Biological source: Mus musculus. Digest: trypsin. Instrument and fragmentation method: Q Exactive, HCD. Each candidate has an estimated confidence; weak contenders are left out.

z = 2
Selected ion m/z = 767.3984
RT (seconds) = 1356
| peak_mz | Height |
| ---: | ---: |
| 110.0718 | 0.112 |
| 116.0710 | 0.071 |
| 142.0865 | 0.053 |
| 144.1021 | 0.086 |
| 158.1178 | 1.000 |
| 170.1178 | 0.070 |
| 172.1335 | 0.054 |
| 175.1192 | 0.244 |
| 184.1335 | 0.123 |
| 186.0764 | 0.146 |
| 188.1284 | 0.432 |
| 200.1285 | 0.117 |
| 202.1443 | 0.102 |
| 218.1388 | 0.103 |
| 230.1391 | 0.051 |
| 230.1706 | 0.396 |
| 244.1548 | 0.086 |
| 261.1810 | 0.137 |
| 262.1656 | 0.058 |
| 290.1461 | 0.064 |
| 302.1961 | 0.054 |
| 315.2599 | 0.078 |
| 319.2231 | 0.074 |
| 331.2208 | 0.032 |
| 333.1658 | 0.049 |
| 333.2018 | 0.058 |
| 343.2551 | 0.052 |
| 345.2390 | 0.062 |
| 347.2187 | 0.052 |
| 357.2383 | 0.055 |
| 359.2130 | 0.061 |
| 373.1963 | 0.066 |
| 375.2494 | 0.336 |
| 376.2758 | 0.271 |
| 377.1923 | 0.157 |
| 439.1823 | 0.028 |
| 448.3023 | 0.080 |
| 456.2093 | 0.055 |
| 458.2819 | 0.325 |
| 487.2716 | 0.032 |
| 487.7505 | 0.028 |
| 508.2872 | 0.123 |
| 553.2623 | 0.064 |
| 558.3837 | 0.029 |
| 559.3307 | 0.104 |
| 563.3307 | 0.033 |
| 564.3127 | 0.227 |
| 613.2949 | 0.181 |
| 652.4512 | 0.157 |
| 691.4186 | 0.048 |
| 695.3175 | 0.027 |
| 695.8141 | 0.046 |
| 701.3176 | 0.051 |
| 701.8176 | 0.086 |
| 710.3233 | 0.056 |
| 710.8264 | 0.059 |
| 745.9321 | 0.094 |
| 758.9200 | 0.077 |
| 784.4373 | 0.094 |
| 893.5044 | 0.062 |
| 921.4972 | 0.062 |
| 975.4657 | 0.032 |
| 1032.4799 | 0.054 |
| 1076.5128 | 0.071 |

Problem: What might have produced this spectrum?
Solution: [TMT6plex]-LN[Deamidated]TPQHPPEDR
ID confidence: very strong
Also possible: none

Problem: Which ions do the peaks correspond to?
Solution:
- immonium H, 110.0718
- y1, 175.1192
- cleaved tag, 230.1706
- y2, 290.1461
- a1, 315.2599
- b1, 343.2551
- b2, 458.2819
- b3, 559.3307
- y5, 613.2949
- b5, 784.4373
- a6, 893.5044
- b6, 921.4972
- y8, 975.4657
- y9, 1076.5128